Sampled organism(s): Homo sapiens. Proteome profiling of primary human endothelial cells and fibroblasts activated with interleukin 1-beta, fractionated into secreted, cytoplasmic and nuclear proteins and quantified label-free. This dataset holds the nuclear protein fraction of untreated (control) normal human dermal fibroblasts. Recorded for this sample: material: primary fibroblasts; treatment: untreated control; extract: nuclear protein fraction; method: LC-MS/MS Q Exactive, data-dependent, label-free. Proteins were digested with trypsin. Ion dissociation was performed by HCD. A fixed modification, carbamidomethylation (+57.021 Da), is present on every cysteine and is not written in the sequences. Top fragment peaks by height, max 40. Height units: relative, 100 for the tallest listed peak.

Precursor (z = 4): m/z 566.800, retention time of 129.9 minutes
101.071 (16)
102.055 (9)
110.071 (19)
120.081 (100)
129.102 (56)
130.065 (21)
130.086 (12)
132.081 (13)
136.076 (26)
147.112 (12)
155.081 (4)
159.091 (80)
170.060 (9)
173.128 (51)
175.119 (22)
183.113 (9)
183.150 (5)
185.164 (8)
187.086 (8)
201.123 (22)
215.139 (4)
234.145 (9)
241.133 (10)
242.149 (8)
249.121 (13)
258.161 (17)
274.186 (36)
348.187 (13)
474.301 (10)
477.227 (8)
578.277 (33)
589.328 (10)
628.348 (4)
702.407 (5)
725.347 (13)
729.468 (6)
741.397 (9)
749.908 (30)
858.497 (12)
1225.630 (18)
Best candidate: WVKENKEVVLQWFTENSK
Match probability: 0.90
PTMs: none; Monoisotopic mass: 2263.1637 Da; Bond coverage: 6 of 17; Observed mass: 2263.171 Da; Residues whose order the peaks leave open: W1-W12
Interpreted peaks: {"Q immonium": 101.071, "E immonium": 102.055, "F immonium": 120.081, "y1-H2O": 129.102, "y1-NH3": 130.086, "y1": 147.112, "W immonium": 159.091, "y2": 234.145, "a2": 258.161, "y3": 348.187, "y4": 477.227, "y5": 578.277, "y6": 725.347}